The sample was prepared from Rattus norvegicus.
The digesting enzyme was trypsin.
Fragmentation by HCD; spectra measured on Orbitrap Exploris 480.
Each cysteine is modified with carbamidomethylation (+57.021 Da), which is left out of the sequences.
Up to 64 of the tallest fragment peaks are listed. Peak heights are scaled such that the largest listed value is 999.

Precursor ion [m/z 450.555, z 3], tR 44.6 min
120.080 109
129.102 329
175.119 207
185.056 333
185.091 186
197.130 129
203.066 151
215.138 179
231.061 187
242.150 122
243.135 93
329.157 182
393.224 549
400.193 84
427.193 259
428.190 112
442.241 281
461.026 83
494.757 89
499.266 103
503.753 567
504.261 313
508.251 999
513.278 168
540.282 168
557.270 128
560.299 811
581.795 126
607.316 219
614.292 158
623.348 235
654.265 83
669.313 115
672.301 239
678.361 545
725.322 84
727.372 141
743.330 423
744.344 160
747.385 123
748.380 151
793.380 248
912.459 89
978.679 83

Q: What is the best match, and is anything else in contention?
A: DDIGRN(+0.98)AVDAFR
Certainty: 0.99
Next best: nothing close

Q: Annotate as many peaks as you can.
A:
120.080	imm F
175.119	y1
203.066	a2
231.061	b2
329.157	int. GRN(+0.98)
393.224	y3
400.193	int. GRN(+0.98)A
442.241	int. DIGR
494.757	y9-H2O^2
503.753	y9^2
508.251	y4
557.270	b5
560.299	y10^2
607.316	y5
672.301	b6
678.361	y6
725.322	b7-H2O
743.330	b7
793.380	y7

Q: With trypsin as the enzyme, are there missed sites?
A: Missed sites: 1, after R5.

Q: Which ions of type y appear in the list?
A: y1, y3, y4, y5, y6, y7, y9 and y10.

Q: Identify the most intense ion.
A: That's y4 at m/z 508.251, in other words the last 4 residues (DAFR), charge 1+.

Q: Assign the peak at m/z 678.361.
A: The ion y6 gives the peak at m/z 678.361; it corresponds to the last 6 residues (AVDAFR), charge 1+.